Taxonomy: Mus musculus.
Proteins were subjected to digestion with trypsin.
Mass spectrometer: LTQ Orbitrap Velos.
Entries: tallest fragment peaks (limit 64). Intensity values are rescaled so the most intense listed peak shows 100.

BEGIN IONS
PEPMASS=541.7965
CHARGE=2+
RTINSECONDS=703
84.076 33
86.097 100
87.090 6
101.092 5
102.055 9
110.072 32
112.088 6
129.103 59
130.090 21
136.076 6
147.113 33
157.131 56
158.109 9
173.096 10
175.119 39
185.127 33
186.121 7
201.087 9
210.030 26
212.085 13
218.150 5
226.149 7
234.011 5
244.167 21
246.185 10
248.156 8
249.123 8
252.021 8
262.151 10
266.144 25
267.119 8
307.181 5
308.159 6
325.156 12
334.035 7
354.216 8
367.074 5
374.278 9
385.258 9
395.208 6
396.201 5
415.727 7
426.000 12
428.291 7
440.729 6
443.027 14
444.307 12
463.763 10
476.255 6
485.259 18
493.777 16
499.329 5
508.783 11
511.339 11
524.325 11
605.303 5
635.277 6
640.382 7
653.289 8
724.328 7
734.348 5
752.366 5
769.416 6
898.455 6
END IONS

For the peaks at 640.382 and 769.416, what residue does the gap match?
The difference is 129.034, which corresponds to glutamate (E), residue mass 129.043.

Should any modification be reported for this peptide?
No reportable modification.

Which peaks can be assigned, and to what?
L/I immonium (86.097) | E immonium (102.055) | H immonium (110.072) | y1-H2O (129.103) | y1 (147.113) | a2 (157.131) | b2 (185.127) | y2 (246.185) | y3 (374.278) | EHK internal (395.208) | y7-H2O(2+) (440.729) | y8-H2O(2+) (476.255) | y8(2+) (485.259) | y4 (511.339) | y5 (640.382) | y6 (769.416) | y7 (898.455)

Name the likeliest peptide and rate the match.
LAEEEHKVK (almost certain)